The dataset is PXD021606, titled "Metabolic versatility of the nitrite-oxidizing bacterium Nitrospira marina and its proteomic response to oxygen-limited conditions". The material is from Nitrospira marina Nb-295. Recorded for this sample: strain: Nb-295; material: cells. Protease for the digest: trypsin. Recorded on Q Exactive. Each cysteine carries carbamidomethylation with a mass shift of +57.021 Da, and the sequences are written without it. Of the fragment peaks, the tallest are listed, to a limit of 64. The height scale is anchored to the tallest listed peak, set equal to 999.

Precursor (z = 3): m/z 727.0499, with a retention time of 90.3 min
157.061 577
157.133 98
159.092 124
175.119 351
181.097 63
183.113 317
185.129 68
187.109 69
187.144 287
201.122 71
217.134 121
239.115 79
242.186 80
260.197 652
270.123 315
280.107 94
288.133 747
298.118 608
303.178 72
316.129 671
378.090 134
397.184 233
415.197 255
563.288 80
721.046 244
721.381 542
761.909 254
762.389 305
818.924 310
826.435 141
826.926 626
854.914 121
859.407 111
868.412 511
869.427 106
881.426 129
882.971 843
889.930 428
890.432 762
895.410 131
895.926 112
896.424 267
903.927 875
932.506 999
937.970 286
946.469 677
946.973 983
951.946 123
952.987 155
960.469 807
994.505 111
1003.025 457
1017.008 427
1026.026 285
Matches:
- EWVLENQANRPVYNALLK with a sodium ion in place of a proton (+21.982 Da) (unlocalised)	40%
Identified fragments:
- 260.20: y2
- 187.14: y3^2+
- 826.44: y14^2+
- 882.97: y15^2+
- 932.51: y16^2+
- 316.13: b2
- 415.20: b3
- 868.41: b14^2+
- 903.93: b15^2+
- 960.47: b16^2+
- 1017.01: b17^2+
- 242.19: y2-18
- 298.12: b2-18
- 397.18: b3-18
- 859.41: b14-18^2+
- 895.41: b15-17^2+
- 288.13: a2
- 721.05: parent-18^3+
- 157.13: internal AL-28
- 185.13: internal AL
- 159.09: imm W
- 721.38: parent-18^3+ isotope